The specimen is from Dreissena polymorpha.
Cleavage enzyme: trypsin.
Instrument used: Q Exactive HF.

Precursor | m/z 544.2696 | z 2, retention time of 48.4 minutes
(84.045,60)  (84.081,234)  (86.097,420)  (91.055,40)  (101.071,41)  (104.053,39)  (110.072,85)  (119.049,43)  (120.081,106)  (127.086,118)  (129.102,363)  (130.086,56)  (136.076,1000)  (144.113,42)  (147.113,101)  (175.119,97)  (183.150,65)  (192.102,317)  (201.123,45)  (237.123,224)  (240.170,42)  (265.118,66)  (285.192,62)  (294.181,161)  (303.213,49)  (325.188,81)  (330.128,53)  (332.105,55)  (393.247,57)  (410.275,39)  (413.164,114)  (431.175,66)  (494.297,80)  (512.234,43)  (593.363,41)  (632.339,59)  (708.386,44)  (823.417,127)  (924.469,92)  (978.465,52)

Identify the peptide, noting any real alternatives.
YTDDVTVFK
Conf.: 99%

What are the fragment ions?
136.08: immonium Y
129.10: y1-18
84.08: immonium K-17
237.12: a2
294.18: y2
823.42: y7
120.08: immonium F
147.11: y1
924.47: y8
494.30: y4
265.12: b2
431.18: internal-TDDV
393.25: y3
130.09: y1-17
330.13: internal-DDV
201.12: internal-VT
708.39: y6
593.36: y5

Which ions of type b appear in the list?
b2.

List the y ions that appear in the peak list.
y1, y2, y3, y4, y5, y6, y7 and y8.